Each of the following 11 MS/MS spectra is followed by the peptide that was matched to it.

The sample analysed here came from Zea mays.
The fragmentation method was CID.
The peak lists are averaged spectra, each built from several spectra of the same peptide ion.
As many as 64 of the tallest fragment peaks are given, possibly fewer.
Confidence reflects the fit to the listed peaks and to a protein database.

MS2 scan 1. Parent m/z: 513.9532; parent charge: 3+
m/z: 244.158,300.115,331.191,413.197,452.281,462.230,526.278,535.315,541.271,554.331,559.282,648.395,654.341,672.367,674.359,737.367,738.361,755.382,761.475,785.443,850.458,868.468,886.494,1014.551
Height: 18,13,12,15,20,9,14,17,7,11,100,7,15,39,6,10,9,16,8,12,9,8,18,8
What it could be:
1. SDPIIQTLLPMSPK [0.99]
Matched peaks: y2 244.158, y3 331.191, y4 462.230, y5 559.282, y6 672.367, y7 785.443, y8 886.494, y9 1014.551, b3 300.115, b4 413.197, b5 526.278, b6 654.341, b7 755.382, b8 868.468, y5-18 541.271, b7-18 737.367, b7-17 738.361, b8-18 850.458, internal PIIQ 452.281

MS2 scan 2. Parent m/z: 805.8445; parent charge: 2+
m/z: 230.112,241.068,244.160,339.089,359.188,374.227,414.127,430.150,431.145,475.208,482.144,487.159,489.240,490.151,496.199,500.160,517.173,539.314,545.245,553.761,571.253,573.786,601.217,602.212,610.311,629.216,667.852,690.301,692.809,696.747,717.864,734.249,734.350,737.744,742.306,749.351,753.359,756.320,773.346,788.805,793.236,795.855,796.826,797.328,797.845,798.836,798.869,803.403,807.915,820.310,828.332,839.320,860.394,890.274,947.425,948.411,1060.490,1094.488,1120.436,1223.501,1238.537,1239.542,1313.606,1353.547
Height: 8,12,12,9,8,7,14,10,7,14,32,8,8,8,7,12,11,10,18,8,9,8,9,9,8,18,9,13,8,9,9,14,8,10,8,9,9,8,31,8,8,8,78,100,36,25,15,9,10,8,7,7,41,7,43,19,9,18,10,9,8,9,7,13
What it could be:
1. QEDGSFSSDIADDPK [0.99]
Matched peaks: y2 244.160, y3 359.188, y5 545.245, y7 773.346, y8 860.394, y9 947.425, y10 1094.488, y12 1238.537, y13 1353.547, b4 430.150, b5 517.173, y7-17 756.320, b5-17 500.160, b7-17 734.249, b8-18 820.310, b11-17 1120.436, a2 230.112, precursor-18^2+ 796.826, precursor-17^2+ 797.328, y12 iso1 1239.542

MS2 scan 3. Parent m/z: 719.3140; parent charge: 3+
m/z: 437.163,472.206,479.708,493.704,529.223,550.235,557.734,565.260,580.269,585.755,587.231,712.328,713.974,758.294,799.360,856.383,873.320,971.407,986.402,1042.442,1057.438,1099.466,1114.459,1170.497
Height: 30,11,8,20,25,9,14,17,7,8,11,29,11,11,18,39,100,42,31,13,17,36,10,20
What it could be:
1. REDADGNDLAGADGSFFDGAR [0.99]
Matched peaks: y5 565.260, y6 712.328, y7 799.360, y8 856.383, y9 971.407, y10 1042.442, y11 1099.466, y11^2+ 550.235, y12 1170.497, y12^2+ 585.755, b4 472.206, b5 587.231, b7 758.294, b8 873.320, b8^2+ 437.163, b9 986.402, b9^2+ 493.704, b10 1057.438, b10^2+ 529.223, b11 1114.459, b11^2+ 557.734

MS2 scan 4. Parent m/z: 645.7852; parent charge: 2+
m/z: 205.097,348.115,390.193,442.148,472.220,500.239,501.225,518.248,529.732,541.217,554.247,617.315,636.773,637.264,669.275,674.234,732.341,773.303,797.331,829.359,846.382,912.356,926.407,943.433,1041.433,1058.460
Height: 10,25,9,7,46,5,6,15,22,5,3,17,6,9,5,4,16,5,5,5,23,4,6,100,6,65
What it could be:
1. TMDPNDVQNEK [0.99]
Matched peaks: y3 390.193, y4 518.248, y5 617.315, y6 732.341, y7 846.382, y8 943.433, y8^2+ 472.220, y9 1058.460, y9^2+ 529.732, b3 348.115, b6 674.234, b7 773.303, y4-18 500.239, y4-17 501.225, y7-17 829.359, y8-17 926.407, y9-17 1041.433, a2 205.097, precursor-18^2+ 636.773, precursor-17^2+ 637.264, internal DPND 442.148, internal PNDVQ 554.247

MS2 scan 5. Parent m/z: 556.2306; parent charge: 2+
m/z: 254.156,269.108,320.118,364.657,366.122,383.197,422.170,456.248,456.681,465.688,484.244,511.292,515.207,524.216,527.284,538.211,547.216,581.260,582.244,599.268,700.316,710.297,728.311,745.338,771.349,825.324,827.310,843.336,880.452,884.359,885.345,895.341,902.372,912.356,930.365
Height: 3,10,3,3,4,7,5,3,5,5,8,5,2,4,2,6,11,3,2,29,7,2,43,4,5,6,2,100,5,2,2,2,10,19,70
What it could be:
1. RPETDEDSY [0.99]
Matched peaks: y2 269.108, b2 254.156, b3 383.197, b4 484.244, b5 599.268, b6 728.311, b6^2+ 364.657, b7 843.336, b7^2+ 422.170, b8 930.365, b8^2+ 465.688, y3-18 366.122, b5-18 581.260, b5-17 582.244, b6-18 710.297, b7-18 825.324, b8-18 912.356, b8-18^2+ 456.681, a4 456.248, a6 700.316, a8 902.372, precursor-18^2+ 547.216

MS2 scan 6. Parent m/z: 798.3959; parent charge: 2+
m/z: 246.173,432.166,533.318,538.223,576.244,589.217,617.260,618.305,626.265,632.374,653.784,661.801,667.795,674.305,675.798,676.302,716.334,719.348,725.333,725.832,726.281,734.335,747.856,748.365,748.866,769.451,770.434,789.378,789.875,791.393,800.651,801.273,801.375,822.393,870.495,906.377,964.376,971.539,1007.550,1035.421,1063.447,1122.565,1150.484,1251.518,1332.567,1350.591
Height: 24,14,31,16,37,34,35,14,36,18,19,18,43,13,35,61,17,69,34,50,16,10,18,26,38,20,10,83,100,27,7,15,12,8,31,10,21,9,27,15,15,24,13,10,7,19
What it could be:
1. TGPSMDHTHVSTVVK [0.99]
Matched peaks: y2 246.173, y5 533.318, y6 632.374, y7 769.451, y8 870.495, y9 1007.550, y10 1122.565, y13^2+ 719.348, y14^2+ 747.856, b6 589.217, b7 726.281, b9 964.376, b10 1063.447, b11 1150.484, b12 1251.518, b12^2+ 626.265, b13 1350.591, b13^2+ 675.798, b14^2+ 725.333, y11-18^2+ 618.305, y12-18^2+ 661.801, b12-18^2+ 617.260, b13-18 1332.567, b14-18^2+ 716.334, precursor-18^2+ 789.378, precursor-17^2+ 789.875, b14^2+ iso1 725.832, y14^2+ iso1 748.365, y14^2+ iso2 748.866

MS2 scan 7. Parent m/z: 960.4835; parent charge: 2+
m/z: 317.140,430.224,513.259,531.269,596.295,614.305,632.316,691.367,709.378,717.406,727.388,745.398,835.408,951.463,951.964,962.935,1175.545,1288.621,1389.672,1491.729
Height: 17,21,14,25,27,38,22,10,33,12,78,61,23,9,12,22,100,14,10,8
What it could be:
1. STQITTLPNEPEIDSFK [0.90]
Matched peaks: y7 835.408, y10 1175.545, y11 1288.621, y12 1389.672, b3 317.140, b4 430.224, b5 531.269, b6 632.316, b7 745.398, b5-18 513.259, b6-18 614.305, b7-18 727.388, a7 717.406, precursor-18^2+ 951.463, precursor-17^2+ 951.964

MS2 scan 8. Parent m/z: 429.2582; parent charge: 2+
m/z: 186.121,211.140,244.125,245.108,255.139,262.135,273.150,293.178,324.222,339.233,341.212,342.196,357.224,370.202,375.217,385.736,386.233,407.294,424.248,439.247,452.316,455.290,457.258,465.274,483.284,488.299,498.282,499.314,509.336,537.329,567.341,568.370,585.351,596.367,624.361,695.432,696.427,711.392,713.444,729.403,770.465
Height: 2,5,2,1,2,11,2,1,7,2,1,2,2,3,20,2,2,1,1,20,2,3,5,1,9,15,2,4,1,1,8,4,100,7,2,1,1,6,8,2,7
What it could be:
1. SGKPLLDK [0.99]
Matched peaks: y2 262.135, y3 375.217, y4 488.299, y5 585.351, y5^2+ 293.178, y6 713.444, y6^2+ 357.224, y7 770.465, y7^2+ 385.736, b3 273.150, b4 370.202, b5 483.284, b6 596.367, b7 711.392, y2-18 244.125, y2-17 245.108, y5-18 567.341, y6-18 695.432, b3-18 255.139, b5-18 465.274, a5 455.290, a6 568.370, internal GK 186.121, internal PL 211.140, internal PLL 324.222, internal KPL 339.233, internal LLD 342.196, internal PLLD 439.247, internal KPLL 452.316, y6-18 iso1 696.427

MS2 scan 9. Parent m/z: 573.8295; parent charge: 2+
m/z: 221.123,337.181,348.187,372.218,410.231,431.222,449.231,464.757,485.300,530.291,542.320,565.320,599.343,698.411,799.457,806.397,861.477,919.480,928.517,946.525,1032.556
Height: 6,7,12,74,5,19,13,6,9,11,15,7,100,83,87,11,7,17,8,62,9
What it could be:
1. SLFTVGGLPQK [0.99]
Matched peaks: y3 372.218, y4 485.300, y5 542.320, y6 599.343, y7 698.411, y8 799.457, y9 946.525, b3 348.187, b4 449.231, y9-18 928.517, y9-18^2+ 464.757, b4-18 431.222, b5-18 530.291

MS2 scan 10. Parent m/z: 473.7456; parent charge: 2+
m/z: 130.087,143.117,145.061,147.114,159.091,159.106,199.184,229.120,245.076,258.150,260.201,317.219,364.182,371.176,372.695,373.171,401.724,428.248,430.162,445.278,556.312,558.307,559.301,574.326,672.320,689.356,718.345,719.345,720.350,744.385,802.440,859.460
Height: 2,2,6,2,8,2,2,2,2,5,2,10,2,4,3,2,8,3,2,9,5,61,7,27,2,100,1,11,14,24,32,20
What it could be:
1. SGLDEQGLK [0.99]
Matched peaks: y1 147.114, y2 260.201, y3 317.219, y4 445.278, y5 574.326, y6 689.356, y7 802.440, y7^2+ 401.724, y8 859.460, b2 145.061, b3 258.150, b4 373.171, y1-17 130.087, y4-17 428.248, y5-18 556.312, y6-17 672.320, internal LD 229.120, internal DE 245.076, internal DEQG 430.162

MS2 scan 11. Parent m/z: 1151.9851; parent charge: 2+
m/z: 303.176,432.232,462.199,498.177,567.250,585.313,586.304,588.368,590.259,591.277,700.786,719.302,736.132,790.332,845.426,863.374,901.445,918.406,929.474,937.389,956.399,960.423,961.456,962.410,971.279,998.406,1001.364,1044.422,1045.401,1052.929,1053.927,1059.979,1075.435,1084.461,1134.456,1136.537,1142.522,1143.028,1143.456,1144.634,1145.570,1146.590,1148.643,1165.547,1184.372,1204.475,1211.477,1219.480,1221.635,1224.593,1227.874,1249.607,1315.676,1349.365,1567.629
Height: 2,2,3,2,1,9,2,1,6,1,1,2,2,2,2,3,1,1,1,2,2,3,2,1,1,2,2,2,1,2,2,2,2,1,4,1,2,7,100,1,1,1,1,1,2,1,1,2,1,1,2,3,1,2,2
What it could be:
1. QAHAAQEAYEEDDEMPGGAQR [0.90]
Matched peaks: y2 303.176, y6 585.313, y8 845.426, y9 960.423, y10 1075.435, y11 1204.475, y14 1567.629, b5-17 462.199, b6-17 590.259, b7-17 719.302, b8-17 790.332, b11-17 1211.477, b18-18^2+ 956.399, precursor-17^2+ 1143.456